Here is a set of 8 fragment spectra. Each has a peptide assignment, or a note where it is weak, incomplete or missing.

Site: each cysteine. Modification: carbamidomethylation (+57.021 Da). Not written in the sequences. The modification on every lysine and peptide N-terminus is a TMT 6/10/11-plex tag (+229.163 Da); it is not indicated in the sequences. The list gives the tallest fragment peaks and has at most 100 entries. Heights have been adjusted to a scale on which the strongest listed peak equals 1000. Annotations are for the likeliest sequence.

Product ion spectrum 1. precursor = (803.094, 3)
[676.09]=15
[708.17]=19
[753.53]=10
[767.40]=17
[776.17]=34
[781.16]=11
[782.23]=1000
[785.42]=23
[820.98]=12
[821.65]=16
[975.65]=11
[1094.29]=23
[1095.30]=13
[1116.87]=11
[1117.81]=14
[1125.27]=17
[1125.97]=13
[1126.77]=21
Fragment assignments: -
Best hit: unknown

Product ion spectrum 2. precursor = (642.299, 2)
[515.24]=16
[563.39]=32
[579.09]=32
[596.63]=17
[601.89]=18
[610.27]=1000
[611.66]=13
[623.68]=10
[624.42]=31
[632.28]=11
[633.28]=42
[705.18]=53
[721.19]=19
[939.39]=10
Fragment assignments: -
Best hit: unknown

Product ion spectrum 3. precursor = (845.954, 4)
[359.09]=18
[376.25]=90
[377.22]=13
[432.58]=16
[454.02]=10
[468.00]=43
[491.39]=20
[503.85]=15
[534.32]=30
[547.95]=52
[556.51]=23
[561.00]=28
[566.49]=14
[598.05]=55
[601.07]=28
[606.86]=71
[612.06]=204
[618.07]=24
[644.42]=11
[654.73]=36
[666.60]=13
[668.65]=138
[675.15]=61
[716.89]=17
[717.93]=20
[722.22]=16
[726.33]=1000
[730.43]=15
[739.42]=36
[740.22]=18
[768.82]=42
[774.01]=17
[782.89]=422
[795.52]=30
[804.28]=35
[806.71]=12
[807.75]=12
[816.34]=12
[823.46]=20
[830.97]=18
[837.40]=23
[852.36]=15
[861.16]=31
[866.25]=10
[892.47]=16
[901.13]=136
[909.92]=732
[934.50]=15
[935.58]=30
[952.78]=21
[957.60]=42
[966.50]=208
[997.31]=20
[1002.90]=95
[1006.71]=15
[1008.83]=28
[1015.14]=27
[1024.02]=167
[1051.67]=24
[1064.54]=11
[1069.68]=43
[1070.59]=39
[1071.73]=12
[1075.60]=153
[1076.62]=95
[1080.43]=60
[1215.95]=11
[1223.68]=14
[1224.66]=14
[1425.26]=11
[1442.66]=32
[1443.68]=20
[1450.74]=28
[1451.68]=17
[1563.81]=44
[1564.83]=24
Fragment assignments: 376.25 y1, 491.39 y2, 935.58 y4, 561.00 y6 2+, 618.07 y7 2+, 675.15 y8 2+, 739.42 y9 2+, 861.16 y11 2+, 909.92 y12 2+, 606.86 y12 3+, 966.50 y13 2+, 1024.02 y14 2+, 547.95 b5 2+, 612.06 b6 2+, 668.65 b7 2+, 1450.74 b8, 726.33 b8 2+, 1563.81 b9, 782.89 b9 2+, 952.78 b12 2+, 1002.90 b20 3+ or y20-NH3 3+, 377.22 y1 isotope, 1451.68 b8 isotope, 1564.83 b9 isotope
Best hit: EKFACQIDIPNEENNNASKDK [99%]
Formula: C134[13C]16H242N34[15N]4O47S

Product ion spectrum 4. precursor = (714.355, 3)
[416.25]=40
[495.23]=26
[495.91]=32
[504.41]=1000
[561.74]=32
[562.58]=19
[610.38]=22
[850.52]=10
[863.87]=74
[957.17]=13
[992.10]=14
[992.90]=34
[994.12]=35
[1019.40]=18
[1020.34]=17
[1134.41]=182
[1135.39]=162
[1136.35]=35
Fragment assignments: -
Best hit: no peptide assigned

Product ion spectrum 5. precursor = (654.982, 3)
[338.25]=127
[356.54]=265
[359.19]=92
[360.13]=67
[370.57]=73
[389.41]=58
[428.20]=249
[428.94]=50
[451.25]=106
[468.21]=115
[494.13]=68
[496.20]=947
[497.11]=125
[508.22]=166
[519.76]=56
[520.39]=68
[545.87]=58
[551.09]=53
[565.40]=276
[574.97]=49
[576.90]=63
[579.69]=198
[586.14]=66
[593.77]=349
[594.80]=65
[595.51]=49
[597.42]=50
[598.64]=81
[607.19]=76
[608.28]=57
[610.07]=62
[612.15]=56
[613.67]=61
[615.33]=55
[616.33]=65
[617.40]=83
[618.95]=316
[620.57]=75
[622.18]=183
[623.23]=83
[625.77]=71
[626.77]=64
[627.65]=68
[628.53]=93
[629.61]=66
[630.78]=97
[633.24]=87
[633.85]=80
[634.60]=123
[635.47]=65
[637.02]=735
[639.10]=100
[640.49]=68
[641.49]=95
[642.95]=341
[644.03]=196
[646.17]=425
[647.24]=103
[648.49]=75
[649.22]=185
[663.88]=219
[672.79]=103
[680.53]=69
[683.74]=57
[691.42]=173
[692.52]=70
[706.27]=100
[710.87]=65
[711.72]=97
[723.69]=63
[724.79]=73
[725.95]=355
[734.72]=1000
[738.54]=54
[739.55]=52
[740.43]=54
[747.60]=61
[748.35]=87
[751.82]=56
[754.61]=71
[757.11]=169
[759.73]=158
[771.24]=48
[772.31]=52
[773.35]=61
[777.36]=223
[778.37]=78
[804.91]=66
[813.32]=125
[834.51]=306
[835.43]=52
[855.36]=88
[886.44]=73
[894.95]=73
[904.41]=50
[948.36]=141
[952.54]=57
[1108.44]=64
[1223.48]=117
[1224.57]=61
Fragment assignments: 338.25 y2, 451.25 y3, 680.53 y5, 777.36 y6, 834.51 y7, 948.36 y8, 1108.44 y9, 1223.48 y10, 734.72 y12 2+, 359.19 b1, 496.20 b2, 740.43 b4, 855.36 b5, 428.20 b5 2+, 508.22 b6 2+, 593.77 b8 2+, 757.11 b11 2+, 813.32 b12 2+, 894.95 b13 2+, 468.21 a2, 565.40 b7 2+ or a3, 649.22 precursor-H2O 3+, 497.11 b2 isotope, 778.37 y6 isotope, 835.43 y7 isotope, 1224.57 y10 isotope
Best hit: EHPFDCNGPTQIYR [99%]
Formula: C83[13C]4H128N23[15N]O26S

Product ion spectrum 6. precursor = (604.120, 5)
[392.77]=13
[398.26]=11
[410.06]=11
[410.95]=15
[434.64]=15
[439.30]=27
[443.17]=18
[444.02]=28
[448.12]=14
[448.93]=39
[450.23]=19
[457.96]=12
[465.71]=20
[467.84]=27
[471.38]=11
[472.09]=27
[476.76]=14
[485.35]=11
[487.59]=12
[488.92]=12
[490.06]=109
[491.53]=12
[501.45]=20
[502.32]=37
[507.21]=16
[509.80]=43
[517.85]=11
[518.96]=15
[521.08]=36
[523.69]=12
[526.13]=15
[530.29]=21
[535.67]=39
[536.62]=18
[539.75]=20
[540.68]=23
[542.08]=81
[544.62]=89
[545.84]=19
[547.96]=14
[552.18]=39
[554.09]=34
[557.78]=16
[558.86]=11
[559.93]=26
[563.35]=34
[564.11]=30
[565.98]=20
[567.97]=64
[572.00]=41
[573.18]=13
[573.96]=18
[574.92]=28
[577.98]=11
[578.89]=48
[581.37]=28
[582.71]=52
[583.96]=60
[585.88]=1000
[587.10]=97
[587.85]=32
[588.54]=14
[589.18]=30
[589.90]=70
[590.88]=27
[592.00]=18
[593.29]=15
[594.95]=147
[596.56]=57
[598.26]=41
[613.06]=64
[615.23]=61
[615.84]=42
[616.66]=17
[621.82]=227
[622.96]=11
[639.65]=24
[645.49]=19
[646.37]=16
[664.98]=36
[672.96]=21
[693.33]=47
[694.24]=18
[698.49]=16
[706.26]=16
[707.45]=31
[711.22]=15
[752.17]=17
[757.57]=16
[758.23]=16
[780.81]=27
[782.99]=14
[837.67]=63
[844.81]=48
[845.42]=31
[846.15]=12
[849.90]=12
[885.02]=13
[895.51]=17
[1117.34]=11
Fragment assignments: 542.08 y7 2+, 837.67 y13 2+, 621.82 b8 2+, 544.62 b12 3+
Best hit: LRRECSNPTCGAGVFLANHKDR [99%]
Formula: C121[13C]8H212N40[15N]2O37S2

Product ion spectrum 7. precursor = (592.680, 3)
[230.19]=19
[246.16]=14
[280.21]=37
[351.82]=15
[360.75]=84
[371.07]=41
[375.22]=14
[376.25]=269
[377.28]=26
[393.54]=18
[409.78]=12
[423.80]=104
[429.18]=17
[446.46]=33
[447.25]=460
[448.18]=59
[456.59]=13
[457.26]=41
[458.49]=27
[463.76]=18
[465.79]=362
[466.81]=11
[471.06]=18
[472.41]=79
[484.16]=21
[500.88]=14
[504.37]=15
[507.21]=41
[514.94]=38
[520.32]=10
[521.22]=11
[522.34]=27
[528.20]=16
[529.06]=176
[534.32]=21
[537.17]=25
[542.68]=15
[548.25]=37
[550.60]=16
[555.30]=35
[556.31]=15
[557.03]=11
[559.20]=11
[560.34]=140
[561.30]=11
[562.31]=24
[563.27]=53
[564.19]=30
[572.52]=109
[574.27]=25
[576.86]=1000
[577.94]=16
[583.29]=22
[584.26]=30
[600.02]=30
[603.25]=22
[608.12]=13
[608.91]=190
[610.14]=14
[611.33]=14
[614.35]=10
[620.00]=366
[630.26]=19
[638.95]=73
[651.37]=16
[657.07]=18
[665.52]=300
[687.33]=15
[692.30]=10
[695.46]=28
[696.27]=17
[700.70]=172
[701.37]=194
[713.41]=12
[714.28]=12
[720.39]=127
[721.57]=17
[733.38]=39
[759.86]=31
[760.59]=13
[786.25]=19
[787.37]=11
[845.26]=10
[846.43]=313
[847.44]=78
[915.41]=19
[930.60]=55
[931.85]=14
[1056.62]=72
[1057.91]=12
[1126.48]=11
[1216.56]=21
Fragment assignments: 376.25 y1, 447.25 y2, 560.34 y3, 720.39 y4, 360.75 y4 2+, 930.60 y6, 465.79 y6 2+, 522.34 y7 2+, 562.31 b3, 733.38 b5, 846.43 b6, 423.80 b6 2+, 472.41 b7 2+, 1056.62 b8, 529.06 b8 2+, 1216.56 b9, 608.91 b9 2+, 665.52 b10 2+, 700.70 b11 2+, 534.32 a3, 377.28 y1 isotope, 448.18 y2 isotope, 561.30 y3 isotope, 721.57 y4 isotope, 847.44 b6 isotope
Best hit: QGFGNLPICIAK [99%]
Formula: C75[13C]8H136N18[15N]2O20S

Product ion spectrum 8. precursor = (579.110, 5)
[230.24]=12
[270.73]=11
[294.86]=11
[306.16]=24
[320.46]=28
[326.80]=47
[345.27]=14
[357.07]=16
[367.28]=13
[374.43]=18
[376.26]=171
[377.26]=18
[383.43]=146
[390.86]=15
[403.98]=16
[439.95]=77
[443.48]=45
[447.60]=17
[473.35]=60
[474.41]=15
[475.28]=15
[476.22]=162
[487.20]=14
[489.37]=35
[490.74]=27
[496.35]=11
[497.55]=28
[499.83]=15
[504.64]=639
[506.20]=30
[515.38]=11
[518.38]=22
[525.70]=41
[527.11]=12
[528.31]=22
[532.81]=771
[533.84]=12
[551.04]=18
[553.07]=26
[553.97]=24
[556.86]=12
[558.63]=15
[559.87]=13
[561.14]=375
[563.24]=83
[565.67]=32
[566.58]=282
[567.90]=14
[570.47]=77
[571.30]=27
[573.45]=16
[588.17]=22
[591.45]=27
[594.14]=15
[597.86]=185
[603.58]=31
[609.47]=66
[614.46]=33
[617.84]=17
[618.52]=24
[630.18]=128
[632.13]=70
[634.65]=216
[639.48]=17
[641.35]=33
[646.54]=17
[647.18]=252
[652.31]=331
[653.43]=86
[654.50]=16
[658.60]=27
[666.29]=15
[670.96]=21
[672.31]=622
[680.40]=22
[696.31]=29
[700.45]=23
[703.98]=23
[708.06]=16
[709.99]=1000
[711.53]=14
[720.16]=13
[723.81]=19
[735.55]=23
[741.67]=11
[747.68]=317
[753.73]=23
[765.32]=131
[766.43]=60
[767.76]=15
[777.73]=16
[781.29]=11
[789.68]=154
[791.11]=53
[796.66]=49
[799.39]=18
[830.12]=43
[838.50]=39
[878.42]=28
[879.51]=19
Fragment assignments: 376.26 y3, 652.31 y5, 765.32 y6, 383.43 y6 2+, 878.42 y7, 561.14 y9 2+, 618.52 y10 2+, 634.65 b10 3+, 672.31 b11 3+, 709.99 b12 3+, 747.68 b13 3+, 377.26 y3 isotope, 653.43 y5 isotope, 766.43 y6 isotope, 879.51 y7 isotope
Best hit: HDMKEAEKDEILLM[Oxidation]ENSR [95%]
Formula: C114[13C]12H210N29[15N]3O40S2

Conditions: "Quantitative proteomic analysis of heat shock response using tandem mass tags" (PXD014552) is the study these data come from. The sample originates from Saccharomyces cerevisiae. Fragments were measured at unit resolution, so match them within 0.5 m/z.